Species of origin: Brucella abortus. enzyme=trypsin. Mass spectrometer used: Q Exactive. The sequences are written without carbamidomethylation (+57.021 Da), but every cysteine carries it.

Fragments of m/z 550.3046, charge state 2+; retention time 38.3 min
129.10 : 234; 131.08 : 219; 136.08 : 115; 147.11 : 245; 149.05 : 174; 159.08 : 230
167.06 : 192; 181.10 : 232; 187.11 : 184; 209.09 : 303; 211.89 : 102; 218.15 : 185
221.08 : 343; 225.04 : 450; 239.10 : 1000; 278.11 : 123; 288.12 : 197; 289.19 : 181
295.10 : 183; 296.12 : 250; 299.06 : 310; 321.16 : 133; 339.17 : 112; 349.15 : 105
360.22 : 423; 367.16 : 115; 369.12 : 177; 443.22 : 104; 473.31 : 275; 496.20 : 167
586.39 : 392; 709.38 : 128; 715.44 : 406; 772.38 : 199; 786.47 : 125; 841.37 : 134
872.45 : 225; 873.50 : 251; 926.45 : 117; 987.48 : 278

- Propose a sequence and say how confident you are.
  * EPSAELIAAAK (very high, 99%)

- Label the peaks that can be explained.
  360.22 = y4; 715.44 = y7; 586.39 = y6; 209.09 = b2-H2O; 473.31 = y5; 873.50 = y9; 296.12 = b3-H2O; 147.11 = y1; 129.10 = y1-H2O; 288.12 = int SAE; 218.15 = y2; 289.19 = y3; 496.20 = b5-H2O; 786.47 = y8; 367.16 = b4-H2O

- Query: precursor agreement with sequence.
  The deviation from the calculated m/z of 550.3033 is +2.3 ppm.

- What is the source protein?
  ABC transporter, periplasmic substrate-binding protein (BruAb2_0113, Q579X1), residues 26 to 36.

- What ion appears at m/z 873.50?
  The peak at m/z 873.50 is assigned to y9, which represents the last 9 residues (SAELIAAAK), charge 1+.

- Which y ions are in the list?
  y1, y2, y3, y4, y5, y6, y7, y8 and y9.